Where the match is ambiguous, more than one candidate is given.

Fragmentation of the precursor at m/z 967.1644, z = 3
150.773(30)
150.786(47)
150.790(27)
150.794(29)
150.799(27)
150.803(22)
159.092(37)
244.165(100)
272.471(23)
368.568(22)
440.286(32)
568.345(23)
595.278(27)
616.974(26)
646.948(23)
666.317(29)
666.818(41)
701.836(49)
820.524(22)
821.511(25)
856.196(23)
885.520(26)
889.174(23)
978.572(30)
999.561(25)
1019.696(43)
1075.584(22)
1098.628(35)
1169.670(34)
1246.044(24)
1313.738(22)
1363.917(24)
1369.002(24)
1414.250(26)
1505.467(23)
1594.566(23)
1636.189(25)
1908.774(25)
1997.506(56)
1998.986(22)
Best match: GLPLGSGM[Oxidation]GSSAASAAAAAWAVNGLFGAPVPK [tentative, 60%]
Fragment assignments: 159.092 imm. W; 244.165 y2; 440.286 y4; 568.345 y6; 885.520 y9; 999.561 y10; 1098.628 y11; 1169.670 y12

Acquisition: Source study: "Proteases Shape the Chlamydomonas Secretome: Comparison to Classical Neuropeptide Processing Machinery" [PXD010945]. Taxon: Chlamydomonas reinhardtii. Sample conditions: material: soluble secretome of mating gametes; extract: SDS-PAGE gel slice, tryptic digest. Enzyme: trypsin. The peptides were measured on Orbitrap Fusion.